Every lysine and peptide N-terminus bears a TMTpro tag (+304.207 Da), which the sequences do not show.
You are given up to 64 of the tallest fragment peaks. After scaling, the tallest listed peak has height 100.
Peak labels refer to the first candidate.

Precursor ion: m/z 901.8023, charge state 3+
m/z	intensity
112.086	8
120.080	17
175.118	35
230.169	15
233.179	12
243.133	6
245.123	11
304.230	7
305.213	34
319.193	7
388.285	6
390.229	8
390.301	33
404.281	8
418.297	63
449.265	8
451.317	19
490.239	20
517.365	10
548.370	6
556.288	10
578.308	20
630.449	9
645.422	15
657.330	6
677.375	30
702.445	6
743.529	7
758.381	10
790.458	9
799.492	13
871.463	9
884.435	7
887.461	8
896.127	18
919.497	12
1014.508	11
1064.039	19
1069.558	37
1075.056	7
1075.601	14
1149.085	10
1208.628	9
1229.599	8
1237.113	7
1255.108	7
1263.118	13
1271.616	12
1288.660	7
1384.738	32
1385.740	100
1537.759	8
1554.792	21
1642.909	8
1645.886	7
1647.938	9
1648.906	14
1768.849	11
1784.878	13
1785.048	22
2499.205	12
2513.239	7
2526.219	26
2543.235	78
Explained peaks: 175.118 y1 +R | 556.288 y4 +FFS | 657.330 y5 +T | 758.381 y6 +T | 871.463 y7 +L | 1069.558 y9 +PT | 1554.792 y14 | 1784.878 y16 +TE | 449.265 b2 +GS | 578.308 b3 +E | 677.375 b4 +V | 790.458 b5 +L | 919.497 b6 +E | 245.123 y2-NH3 | 1208.628 y10-NH3 | 1537.759 y14-NH3 | 884.435 y16-NH3^2 | 896.127 precursor-NH3^3 | 112.086 Imm-R-NH3 | 120.080 Imm-F | 305.213 whole tag
Peptide: GSEVLETEGSGQRPTLTTFFSR
How sure: 99%
Calculated mass: 2702.3836 Da
Mass error: +0.5 ppm
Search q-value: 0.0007
Species: Mus musculus
Precursor neutral mass: 2702.385 Da
Order taken from the database: G1-S2, T7-E8, G9-R13, P14-T15, F19-S21

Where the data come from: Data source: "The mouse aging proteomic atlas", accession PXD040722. Taxon: Mus musculus. Experimental condition: strain: C57BL/6J; genotype: wild type; mixed in run: ages 6, 15, 24 and 30 months. Digestion: trypsin. Acquired on Orbitrap Fusion Lumos.